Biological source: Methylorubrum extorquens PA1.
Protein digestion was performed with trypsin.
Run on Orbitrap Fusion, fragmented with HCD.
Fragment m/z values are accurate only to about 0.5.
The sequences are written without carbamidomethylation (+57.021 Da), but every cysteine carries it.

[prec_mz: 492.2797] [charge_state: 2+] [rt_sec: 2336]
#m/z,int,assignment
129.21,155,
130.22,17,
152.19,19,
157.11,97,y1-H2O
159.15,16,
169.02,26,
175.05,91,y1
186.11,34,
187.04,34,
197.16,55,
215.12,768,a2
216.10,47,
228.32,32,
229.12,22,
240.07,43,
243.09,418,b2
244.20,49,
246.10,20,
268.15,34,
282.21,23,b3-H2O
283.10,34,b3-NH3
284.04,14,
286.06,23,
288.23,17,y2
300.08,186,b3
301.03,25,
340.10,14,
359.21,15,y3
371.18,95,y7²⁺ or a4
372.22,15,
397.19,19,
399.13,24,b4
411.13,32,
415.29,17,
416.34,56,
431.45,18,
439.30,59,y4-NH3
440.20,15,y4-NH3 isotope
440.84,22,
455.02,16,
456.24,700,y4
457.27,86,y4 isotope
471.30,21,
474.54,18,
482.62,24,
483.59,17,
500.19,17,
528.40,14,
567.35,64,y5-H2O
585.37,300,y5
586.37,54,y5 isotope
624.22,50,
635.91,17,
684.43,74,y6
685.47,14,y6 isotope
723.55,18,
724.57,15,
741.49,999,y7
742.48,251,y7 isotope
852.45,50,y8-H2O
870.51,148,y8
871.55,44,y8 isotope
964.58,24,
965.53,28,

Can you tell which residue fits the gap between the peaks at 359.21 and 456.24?
The spacing comes out at 97.03. That corresponds to proline (P), residue mass 97.05.

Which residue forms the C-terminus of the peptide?
R, arginine.

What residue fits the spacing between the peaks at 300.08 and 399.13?
gap=99.05; residue=valine (V); residue mass=99.07

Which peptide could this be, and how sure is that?
LEGVEPAIR
Match probability: 99%
Other candidates: none in contention

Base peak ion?
Ion: y7. m/z: 741.49. Corresponds to the last 7 residues (GVEPAIR), charge 1+.

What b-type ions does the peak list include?
b2, b3 and b4.

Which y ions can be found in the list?
y1, y2, y3, y4, y5, y6, y7 and y8.

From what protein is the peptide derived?
Putative Isochorismatase hydrolase (TK0001_1673, A0A2N9ALQ6), residues 41 to 49; number of other genes with the same peptide: 1.